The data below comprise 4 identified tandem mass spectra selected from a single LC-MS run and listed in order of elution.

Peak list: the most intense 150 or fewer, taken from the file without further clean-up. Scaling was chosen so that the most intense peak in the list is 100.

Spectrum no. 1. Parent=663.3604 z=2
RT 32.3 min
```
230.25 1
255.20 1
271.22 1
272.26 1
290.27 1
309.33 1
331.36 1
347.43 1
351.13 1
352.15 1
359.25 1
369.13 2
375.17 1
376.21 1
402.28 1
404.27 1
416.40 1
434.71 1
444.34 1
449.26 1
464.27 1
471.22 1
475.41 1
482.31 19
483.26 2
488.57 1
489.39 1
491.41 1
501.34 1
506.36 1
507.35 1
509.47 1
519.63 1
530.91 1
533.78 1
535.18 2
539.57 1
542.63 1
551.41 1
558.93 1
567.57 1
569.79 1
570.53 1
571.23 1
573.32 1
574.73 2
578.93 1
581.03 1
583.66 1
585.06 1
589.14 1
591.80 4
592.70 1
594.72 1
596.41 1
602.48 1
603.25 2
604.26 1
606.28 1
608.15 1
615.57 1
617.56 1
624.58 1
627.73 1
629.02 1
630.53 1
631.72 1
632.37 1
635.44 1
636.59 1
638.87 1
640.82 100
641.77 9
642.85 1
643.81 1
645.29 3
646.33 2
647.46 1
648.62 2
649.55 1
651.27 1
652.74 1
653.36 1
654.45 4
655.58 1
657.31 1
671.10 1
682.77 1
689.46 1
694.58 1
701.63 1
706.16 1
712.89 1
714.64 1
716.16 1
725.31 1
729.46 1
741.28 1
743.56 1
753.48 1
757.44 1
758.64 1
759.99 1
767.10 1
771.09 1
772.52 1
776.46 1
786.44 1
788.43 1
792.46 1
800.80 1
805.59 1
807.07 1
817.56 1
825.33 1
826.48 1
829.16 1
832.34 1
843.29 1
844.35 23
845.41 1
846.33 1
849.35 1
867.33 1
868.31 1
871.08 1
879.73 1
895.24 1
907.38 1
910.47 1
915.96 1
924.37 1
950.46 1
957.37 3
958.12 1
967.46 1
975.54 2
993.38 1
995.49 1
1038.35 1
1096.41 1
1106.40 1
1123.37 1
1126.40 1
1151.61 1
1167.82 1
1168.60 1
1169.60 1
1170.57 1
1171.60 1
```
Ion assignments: 482.31 (y4), 654.45 (precursor-18^2), 844.35 (b5), 845.41 (b5 13C), 957.37 (b6)
First choice: [TMT6plex]-TAVC[Nethylmaleimide]DIPPR
Est. probability: 99%

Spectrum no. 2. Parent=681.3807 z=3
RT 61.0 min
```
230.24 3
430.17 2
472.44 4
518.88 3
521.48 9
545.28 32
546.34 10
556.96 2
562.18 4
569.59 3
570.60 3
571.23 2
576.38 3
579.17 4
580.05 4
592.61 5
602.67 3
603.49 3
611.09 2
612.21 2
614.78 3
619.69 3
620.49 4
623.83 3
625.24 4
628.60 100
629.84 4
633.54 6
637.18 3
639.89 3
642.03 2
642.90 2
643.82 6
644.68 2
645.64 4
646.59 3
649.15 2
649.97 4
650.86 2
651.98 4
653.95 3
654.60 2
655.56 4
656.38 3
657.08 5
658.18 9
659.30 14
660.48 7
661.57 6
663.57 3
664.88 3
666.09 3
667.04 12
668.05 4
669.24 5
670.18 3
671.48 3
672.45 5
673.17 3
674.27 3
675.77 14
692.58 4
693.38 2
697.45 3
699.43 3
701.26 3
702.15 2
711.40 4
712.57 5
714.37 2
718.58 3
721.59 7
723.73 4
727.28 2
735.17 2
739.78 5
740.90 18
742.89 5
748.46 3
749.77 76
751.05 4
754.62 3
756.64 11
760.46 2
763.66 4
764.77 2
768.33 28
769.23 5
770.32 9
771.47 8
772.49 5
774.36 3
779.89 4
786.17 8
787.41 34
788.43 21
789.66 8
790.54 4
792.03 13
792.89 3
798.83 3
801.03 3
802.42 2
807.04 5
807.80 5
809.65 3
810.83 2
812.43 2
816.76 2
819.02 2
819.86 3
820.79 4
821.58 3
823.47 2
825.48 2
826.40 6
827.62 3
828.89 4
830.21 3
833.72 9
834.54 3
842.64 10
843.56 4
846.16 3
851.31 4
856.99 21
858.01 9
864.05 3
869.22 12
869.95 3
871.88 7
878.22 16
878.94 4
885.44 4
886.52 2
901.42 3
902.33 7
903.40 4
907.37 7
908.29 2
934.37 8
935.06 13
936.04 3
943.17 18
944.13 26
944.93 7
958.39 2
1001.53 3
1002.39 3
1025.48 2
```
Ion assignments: 430.17 (b2), 521.48 (b7^2), 545.28 (b3), 546.34 (b3 13C), 628.60 (b9^2), 658.18 (b4), 659.30 (y7), 660.48 (y7 13C), 749.77 (y14^2), 756.64 (b12^2), 787.41 (y8), 788.43 (y8 13C), 792.03 (b13^2), 842.64 (b14^2), 878.22 (b15^2), 934.37 (b16^2), 1001.53 (y10)
First choice: [TMT6plex]-AEDLLNRVDQGAATALR
Est. probability: 99%

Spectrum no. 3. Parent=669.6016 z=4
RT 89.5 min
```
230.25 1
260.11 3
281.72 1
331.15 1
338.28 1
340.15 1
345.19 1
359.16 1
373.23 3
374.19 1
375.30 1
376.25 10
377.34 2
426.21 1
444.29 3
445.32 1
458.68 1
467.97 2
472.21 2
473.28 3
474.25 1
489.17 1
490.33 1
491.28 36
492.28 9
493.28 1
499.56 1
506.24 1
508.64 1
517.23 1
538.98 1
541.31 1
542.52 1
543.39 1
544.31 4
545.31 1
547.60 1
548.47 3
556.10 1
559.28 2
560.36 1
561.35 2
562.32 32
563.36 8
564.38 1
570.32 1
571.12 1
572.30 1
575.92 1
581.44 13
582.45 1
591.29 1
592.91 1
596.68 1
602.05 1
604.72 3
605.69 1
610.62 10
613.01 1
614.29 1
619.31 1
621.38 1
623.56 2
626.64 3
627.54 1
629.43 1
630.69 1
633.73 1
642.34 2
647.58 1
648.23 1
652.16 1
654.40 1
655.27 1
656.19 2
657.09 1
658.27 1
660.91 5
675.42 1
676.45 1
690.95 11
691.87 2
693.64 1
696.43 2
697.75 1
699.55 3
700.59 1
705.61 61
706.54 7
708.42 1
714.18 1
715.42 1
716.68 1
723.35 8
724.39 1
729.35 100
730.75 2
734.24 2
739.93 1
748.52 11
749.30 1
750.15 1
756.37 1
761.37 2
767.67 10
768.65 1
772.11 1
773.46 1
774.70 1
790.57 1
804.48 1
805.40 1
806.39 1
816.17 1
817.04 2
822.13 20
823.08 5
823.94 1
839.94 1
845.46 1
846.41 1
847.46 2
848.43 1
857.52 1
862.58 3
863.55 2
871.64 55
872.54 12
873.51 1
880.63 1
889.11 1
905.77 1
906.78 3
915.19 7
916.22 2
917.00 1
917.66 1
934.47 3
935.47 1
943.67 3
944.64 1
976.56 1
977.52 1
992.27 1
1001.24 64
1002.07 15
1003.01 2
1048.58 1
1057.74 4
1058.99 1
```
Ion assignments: 376.25 (y1), 377.34 (y1 13C), 473.28 (y2-18), 474.25 (y2-18 13C), 491.28 (y2), 492.28 (y2 13C), 544.31 (y3-18), 545.31 (y3-18 13C), 562.32 (y3), 563.36 (y3 13C), 690.95 (b10^2), 748.52 (b11^2), 822.13 (b12^2), 862.58 (b13-18^2), 871.64 (b13^2), 915.19 (b14^2), 934.47 (y7), 935.47 (y7 13C), 943.67 (b15^2), 1001.24 (b16^2), 1057.74 (b17^2)
First choice: [TMT6plex]-EFLHNGPDLQDFVSGDLADK[TMT6plex]
Est. probability: 99%

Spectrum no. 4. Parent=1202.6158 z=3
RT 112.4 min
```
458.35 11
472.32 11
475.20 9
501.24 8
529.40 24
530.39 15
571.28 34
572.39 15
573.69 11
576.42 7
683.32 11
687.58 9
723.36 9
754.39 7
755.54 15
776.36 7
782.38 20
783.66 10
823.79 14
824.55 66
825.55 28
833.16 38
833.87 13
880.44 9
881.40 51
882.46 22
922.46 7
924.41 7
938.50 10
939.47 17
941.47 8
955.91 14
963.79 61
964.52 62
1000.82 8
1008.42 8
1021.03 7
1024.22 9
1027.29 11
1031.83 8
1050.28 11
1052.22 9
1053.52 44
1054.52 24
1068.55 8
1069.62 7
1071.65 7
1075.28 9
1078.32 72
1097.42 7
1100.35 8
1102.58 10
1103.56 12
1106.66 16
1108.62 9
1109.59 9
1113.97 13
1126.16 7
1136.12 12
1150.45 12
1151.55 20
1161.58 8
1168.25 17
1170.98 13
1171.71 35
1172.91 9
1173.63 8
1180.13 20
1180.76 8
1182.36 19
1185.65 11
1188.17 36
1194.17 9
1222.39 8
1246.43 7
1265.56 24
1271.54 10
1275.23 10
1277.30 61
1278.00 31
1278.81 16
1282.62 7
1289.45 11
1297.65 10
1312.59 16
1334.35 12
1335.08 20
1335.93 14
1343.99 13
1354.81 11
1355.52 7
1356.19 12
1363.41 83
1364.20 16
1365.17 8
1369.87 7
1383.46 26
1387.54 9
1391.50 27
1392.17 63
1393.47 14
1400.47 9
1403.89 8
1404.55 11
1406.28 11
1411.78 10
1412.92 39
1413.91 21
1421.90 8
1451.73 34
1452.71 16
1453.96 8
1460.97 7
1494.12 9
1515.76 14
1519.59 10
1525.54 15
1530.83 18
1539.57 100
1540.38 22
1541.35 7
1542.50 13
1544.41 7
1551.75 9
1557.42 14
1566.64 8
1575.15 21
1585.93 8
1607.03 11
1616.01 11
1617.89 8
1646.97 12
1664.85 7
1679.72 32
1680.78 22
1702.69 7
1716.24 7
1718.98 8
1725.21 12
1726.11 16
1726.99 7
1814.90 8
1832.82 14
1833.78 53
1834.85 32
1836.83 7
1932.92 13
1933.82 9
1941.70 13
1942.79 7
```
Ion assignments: 458.35 (b1 or y2-17), 475.20 (y2), 501.24 (a2), 529.40 (b2), 576.42 (y3), 683.32 (b4), 723.36 (y4), 754.39 (a5), 776.36 (y11^2), 782.38 (b5), 824.55 (y5), 825.55 (y5 13C), 833.16 (y12^2), 881.40 (b6), 882.46 (b6 13C), 922.46 (y6-17), 938.50 (b7), 939.47 (y6), 963.79 (y14^2), 1053.52 (y7), 1054.52 (y7 13C), 1078.32 (y16^2), 1151.55 (y8-17), 1265.56 (b10), 1277.30 (b21^2), 1282.62 (y9), 1334.35 (b22^2), 1363.41 (y22^2), 1412.92 (y23^2), 1451.73 (b12), 1452.71 (b12 13C), 1515.76 (b25^2), 1539.57 (y26^2), 1551.75 (y11), 1575.15 (y27^2), 1616.01 (b27^2), 1664.85 (y12), 1679.72 (b14), 1680.78 (b14 13C)
First choice: [TMT6plex]-C[Nethylmaleimide]APGVVGPTEADIDFDIIRNDNDTFTVK[TMT6plex]
Est. probability: 99%

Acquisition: The sample was sourced from Mus musculus. The digestion used trypsin. Spectra from LTQ Orbitrap Velos, fragmentation method CID. Fragment m/z values are accurate only to about 0.5.